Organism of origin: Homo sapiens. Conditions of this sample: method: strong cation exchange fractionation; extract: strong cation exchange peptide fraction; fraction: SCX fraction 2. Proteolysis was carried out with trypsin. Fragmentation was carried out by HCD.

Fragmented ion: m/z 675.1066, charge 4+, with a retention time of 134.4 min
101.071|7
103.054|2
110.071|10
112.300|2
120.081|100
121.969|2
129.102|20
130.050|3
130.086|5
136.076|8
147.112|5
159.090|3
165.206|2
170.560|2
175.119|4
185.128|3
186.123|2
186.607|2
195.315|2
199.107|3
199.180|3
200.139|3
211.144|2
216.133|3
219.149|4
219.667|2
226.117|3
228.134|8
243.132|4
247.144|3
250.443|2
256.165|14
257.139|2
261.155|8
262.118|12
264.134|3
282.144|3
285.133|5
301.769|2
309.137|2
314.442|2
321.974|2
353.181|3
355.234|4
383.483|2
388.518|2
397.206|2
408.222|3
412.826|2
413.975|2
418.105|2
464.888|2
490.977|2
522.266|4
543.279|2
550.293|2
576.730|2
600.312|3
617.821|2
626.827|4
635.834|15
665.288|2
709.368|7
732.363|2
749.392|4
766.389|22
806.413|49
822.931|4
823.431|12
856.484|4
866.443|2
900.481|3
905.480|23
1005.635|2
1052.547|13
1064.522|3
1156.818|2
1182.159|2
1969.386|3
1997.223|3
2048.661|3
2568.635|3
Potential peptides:
1) KQKVEGTEPTTAFNLFVGNLNFNK isolated at M+1 - 90%
Mods: none | Elemental formula: C122H190N32O37 | Calculated monoisotopic mass: 2695.3970 Da | Bond coverage: 13 of 23 | Observed mass: 2696.397 Da (M+1 peak)
Matched peaks: {"imm(Q)": 101.071, "b2-H2O^2+": 120.081, "y1-H2O": 129.102, "y1-NH3": 130.086, "y1": 147.112, "int PT": 199.107, "int NL-CO": 200.139, "int FV-CO": 219.149, "int NL": 228.134, "int FV": 247.144, "y2": 261.155, "int FN": 262.118, "y3": 408.222, "y4": 522.266, "b11^2+": 600.312, "b12-H2O^2+": 626.827, "b12^2+": 635.834, "b13^2+": 709.368, "y6-NH3": 732.363, "y6": 749.392, "b14^2+": 766.389, "y7": 806.413, "b15^2+": 822.931, "b15^2+ isotope": 823.431, "b8": 900.481, "y8": 905.480, "y9": 1052.547}